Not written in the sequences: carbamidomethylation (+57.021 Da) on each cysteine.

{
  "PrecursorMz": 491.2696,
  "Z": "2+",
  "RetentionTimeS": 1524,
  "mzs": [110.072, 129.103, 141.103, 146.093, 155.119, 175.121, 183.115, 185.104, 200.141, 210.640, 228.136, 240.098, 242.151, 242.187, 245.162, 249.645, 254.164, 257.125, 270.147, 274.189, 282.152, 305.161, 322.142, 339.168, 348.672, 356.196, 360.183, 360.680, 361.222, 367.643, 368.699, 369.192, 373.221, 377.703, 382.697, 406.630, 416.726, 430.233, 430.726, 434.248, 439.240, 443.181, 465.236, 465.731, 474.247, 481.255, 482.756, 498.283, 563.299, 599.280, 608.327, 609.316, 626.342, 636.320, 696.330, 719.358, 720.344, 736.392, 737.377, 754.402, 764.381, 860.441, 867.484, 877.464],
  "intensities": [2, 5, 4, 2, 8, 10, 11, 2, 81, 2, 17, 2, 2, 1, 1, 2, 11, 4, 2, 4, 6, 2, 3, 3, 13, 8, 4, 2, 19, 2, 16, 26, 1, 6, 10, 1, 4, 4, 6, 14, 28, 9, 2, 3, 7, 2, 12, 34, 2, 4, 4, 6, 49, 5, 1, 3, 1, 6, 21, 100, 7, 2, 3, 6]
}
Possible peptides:
  NIQQHSVR 99%
Modifications: none
Elemental formula: C40H68N16O13
Theoretical neutral mass: 980.5152 Da
Explained intensity: 71%
Bond coverage: 7 of 7
Neutral mass: 980.525 Da
Order not fixed by the main ion series: none
Peaks accounted for: 754.402 y6, 200.141 a2, 626.342 y5, 498.283 y4, 369.192 y6-17^2, 737.377 y6-17, 361.222 y3, 228.136 b2, 368.699 y6-18^2, 434.248 y7^2, 482.756 p-17^2, 175.121 y1, 356.196 b3, 377.703 y6^2, 609.316 y5-17, 736.392 y6-18, 274.189 y2, 257.125 internal QQ, 608.327 y5-18, 867.484 y7, 339.168 b3-17, 242.151 internal IQ, 110.072 imm H, 305.161 y5-17^2, 481.255 y4-17, 249.645 y4^2

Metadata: The analysed material came from Homo sapiens. How were the ions fragmented? By HCD.